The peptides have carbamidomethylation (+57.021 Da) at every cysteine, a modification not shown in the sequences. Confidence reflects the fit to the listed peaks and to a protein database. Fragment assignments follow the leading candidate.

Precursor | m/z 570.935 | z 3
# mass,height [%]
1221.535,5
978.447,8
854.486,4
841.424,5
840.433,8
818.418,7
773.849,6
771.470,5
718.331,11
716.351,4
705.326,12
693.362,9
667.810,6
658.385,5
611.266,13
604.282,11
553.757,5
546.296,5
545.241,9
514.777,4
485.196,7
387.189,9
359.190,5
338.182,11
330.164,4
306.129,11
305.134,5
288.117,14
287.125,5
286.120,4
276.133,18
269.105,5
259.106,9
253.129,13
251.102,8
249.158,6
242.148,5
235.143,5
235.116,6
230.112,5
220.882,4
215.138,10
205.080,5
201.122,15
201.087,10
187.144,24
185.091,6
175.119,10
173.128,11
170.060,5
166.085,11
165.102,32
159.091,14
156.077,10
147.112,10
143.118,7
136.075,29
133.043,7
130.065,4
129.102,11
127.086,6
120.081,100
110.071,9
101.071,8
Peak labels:
175.12	y1
338.18	y2
604.28	y4
705.33	y5
818.42	y6
978.45	y7
553.76	y8^2
1221.54	y9
611.27	y9^2
667.81	y10^2
718.33	y11^2
276.13	b2
545.24	y8-NH3^2
773.85	y12-NH3^2
259.11	b2-NH3
187.14	TL-CO internal
215.14	TL internal
230.11	QT internal
330.16	TLD internal
101.07	imm(Q)
110.07	imm(H)
120.08	imm(F)
133.04	imm(C(cam))
136.08	imm(Y)
Candidates:
1) FQTLDQCLTHEYR [99%]
Calculated mass: 1709.7832 Da; Share of listed intensity explained: 52%; Bond coverage: 10 of 12; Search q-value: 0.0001

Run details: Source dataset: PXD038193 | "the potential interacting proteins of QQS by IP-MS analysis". The sample originates from Arabidopsis thaliana. The sample: material: anthers; time: flower stage 12-15; genotype: wild type; extract: anti-FLAG immunoprecipitation. The peptides come from proteins digested with trypsin. Mass spectrometer LTQ, fragmentation HCD.